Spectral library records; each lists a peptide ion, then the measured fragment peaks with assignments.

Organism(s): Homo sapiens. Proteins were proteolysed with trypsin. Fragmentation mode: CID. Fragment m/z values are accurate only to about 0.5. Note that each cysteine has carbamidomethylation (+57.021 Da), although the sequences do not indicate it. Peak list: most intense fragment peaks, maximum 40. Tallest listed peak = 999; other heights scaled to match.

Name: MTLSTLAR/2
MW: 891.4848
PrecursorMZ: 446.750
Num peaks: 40
157.02 139 y1-H2O
205.03 215 a2
232.99 268 b2
244.10 28
246.11 23 y2
301.12 15
330.61 15
342.00 19
346.13 119 b3
359.24 38 y3
396.32 17
414.49 48
415.30 23
420.29 15
425.01 15
428.09 62
428.97 301
430.06 123
431.20 26
433.20 33 b4
435.99 14
436.89 61
437.75 194 parent-H2O(2+)
460.28 75 y4
511.27 19
516.21 16
535.22 14
547.31 345 y5
548.27 17 y5 13C
561.39 14
568.47 47
569.48 14
624.37 24
642.48 20 y6-H2O
647.36 17 b6
648.32 23
649.33 25
660.42 999 y6
661.33 72 y6 13C
690.36 14
Certainty: 99%

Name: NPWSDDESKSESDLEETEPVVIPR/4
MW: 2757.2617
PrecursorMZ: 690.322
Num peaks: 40
340.80 324 y6(2+)
385.30 52 y3
414.14 55
484.37 146 y4
574.27 72
583.32 79
616.54 43
637.92 566
638.98 98
644.77 425
645.39 56
650.73 185
657.62 46
672.46 232
673.45 63
675.63 42
676.59 44
677.84 40
680.55 999 y6
681.51 420 y6 13C
739.51 115 b13(2+)
786.92 80 b14-H2O(2+)
792.35 167
796.13 141 b14(2+)
809.54 43 y7
830.11 105
851.70 61
860.63 260 b15(2+)
861.53 45
916.19 64
925.19 319 b16(2+)
926.08 43
966.71 300 b17-H2O(2+)
975.77 96 b17(2+)
1031.20 255 b18-H2O(2+)
1031.99 65
1040.19 672 b18(2+)
1040.98 135
1138.33 49
1187.92 44 b21(2+)
Certainty: 99%